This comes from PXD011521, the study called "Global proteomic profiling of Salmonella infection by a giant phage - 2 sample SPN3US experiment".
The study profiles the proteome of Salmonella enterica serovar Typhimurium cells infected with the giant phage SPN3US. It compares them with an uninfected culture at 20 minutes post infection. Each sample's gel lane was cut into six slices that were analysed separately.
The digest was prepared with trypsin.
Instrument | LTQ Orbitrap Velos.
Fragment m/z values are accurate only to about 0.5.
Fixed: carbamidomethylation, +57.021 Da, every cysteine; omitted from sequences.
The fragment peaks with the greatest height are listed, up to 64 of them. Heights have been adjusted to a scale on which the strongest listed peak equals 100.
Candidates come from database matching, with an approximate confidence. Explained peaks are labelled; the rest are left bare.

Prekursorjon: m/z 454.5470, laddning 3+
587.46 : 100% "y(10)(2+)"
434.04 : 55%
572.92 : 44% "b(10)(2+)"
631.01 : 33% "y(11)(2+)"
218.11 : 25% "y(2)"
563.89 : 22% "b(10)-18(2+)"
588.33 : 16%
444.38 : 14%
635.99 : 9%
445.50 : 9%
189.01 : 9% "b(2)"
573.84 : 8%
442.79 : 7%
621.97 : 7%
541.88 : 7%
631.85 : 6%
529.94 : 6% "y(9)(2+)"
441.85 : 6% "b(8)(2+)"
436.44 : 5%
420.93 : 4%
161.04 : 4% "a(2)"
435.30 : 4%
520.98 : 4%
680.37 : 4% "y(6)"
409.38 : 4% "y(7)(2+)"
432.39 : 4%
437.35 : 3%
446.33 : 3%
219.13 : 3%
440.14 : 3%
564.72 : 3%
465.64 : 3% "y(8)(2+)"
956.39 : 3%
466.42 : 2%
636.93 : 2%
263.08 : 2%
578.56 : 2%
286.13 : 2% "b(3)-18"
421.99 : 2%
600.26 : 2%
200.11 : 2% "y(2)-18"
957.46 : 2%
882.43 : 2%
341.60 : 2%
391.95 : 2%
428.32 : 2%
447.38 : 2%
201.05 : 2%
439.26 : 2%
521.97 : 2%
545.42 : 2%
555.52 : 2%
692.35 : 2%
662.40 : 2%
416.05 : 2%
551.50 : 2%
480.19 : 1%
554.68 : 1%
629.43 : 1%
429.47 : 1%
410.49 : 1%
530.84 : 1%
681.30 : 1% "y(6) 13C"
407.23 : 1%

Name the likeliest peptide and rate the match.
TSDQLHAEFDAK (high)